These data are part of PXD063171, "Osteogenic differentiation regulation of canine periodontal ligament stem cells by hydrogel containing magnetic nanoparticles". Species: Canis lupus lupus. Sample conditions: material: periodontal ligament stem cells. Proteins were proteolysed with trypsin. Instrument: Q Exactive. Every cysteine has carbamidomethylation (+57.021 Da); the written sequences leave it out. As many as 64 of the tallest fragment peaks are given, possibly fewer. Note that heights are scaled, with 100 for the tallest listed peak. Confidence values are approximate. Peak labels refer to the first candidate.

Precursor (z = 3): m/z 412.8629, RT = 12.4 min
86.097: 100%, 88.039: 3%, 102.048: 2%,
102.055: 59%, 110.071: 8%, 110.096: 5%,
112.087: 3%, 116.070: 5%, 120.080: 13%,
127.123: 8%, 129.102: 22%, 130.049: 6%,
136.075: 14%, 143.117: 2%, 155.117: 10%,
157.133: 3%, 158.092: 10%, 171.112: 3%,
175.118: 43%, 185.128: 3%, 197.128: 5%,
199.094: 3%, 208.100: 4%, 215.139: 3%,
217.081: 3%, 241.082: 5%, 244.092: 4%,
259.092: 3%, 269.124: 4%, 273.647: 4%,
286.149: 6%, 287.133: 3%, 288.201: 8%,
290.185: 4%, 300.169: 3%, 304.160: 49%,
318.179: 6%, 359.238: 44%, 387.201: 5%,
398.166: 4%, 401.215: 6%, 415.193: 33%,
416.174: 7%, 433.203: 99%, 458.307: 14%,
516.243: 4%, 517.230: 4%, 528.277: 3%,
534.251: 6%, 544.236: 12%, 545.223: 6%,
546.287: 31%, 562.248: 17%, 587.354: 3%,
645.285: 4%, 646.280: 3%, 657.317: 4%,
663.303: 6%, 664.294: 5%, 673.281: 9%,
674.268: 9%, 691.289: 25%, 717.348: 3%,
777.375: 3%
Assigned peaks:
y1	175.118
y2	304.160
y4	546.287
y4^2	273.647
b1	155.117
b2	318.179
b3	433.203
b4	562.248
b5	691.289
y1-NH3	158.092
y2-H2O	286.149
y2-NH3	287.133
y4-H2O	528.277
y5-H2O	657.317
b2-H2O	300.169
b3-H2O	415.193
b3-H2O^2	208.100
b4-H2O	544.236
b4-NH3	545.223
b5-H2O	673.281
b5-NH3	674.268
a1	127.123
a2	290.185
a4	534.251
int. EE-H2O	241.082
int. EE	259.092
immonium L/I	86.097
immonium D	88.039
immonium E	102.055
immonium R-NH3	112.087
immonium Y	136.075
Interpretation: [Delta:H(2)C(2)]-KYDEELEER (90%)
Mods: an acetaldehyde adduct on the N-terminus | Precursor mass error: -0.1 ppm | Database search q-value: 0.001 | Protein match: Transgelin (TAGLN, A0A8C0RDD6) | Residues: 21-29 | Precursor neutral mass: 1235.567 Da | Order not fixed by the main ion series: L6-E7